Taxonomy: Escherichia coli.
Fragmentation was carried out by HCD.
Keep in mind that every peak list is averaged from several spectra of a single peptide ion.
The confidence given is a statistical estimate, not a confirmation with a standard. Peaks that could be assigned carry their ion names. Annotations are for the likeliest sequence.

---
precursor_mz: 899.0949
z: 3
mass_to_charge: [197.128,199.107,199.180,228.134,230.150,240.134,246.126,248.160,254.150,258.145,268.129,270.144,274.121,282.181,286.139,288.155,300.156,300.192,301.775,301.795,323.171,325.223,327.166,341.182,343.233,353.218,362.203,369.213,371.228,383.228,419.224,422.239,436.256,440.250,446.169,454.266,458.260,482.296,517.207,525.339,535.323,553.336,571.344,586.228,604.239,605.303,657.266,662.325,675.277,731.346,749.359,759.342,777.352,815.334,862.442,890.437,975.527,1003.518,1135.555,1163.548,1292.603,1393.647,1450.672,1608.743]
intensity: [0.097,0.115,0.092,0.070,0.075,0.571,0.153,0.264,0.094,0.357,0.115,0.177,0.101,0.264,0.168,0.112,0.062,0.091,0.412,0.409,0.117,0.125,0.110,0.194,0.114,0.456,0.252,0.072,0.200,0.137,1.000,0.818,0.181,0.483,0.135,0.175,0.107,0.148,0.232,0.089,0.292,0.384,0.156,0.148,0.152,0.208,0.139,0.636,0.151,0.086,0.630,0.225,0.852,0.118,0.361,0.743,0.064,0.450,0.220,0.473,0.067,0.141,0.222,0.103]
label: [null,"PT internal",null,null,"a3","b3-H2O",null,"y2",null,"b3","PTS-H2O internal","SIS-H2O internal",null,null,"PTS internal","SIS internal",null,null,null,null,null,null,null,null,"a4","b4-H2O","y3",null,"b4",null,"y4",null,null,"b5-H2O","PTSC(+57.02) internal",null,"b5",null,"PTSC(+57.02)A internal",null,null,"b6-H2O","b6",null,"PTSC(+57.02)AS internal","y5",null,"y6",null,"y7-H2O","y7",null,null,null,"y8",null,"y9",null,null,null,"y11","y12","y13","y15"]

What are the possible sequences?
- VASISLPTSC(+57.02)ASAGTQC(+86.00)LISGWGNTK	high, 99%

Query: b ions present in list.
b3, b4, b5 and b6.

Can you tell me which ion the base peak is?
Peak at m/z 419.224, assigned y4: the last 4 residues (GNTK), charge 1+.

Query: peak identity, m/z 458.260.
m/z 458.260 corresponds to b5, i.e. the first 5 residues (VASIS), charge 1+.

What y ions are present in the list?
y2, y3, y4, y5, y6, y7, y8, y9, y11, y12, y13 and y15.